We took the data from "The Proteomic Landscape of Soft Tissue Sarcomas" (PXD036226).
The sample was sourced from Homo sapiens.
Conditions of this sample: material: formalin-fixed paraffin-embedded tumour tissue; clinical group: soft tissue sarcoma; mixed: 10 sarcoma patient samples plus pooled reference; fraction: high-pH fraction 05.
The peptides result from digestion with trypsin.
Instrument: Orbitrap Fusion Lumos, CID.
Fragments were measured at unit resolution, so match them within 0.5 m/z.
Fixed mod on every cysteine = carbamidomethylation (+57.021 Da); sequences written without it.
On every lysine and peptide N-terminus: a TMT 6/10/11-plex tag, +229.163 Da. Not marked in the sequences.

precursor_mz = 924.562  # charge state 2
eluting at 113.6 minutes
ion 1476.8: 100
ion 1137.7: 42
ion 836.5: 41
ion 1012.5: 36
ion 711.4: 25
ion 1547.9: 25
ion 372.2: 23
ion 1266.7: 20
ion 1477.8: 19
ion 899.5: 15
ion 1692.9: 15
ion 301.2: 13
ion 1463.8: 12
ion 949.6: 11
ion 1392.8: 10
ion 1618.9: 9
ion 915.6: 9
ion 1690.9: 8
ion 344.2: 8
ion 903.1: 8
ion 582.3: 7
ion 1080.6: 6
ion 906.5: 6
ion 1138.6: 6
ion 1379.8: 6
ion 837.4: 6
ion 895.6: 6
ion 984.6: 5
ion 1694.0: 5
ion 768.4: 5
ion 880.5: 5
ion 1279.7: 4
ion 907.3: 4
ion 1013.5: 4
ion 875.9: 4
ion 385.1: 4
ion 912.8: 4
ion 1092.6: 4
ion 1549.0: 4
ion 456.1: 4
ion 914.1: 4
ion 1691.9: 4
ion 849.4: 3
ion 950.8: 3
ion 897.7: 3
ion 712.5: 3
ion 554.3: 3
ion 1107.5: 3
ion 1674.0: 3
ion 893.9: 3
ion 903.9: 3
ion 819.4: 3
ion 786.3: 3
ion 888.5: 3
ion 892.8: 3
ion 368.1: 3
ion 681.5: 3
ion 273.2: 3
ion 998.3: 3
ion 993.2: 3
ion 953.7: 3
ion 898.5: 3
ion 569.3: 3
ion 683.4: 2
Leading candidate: AAPLQ(deam)GMLPGLLAPLR, 99%
Monoisotopic mass: 1847.0906 Da
Explained intensity: 79%
Backbone bonds with an ion: 12 of 15
Organism: Homo sapiens
Residues whose order the peaks leave open: P9-L11, P14-L15
Peak annotations: y3 385.1; y4 456.1; y5 569.3; y8 836.5; y9 949.6; y10 1080.6; y11 1137.7; y12 1266.7; y13 1379.8; y14 1476.8; y15 1547.9; b1 301.2; b2 372.2; b4 582.3; b5 711.4; b6 768.4; b7 899.5; b8 1012.5; b11 1279.7; b12 1392.8; b13 1463.8; b15 1674.0; y3-NH3 368.1; b9-NH3 1092.6; a1 273.2; a2 344.2; a4 554.3; a5 683.4; a8 984.6; p-H2O²⁺ 915.6; b5 M+1 712.5; y8 M+1 837.4; y9 M+1 950.8; b8 M+1 1013.5; y14 M+1 1477.8; y15 M+1 1549.0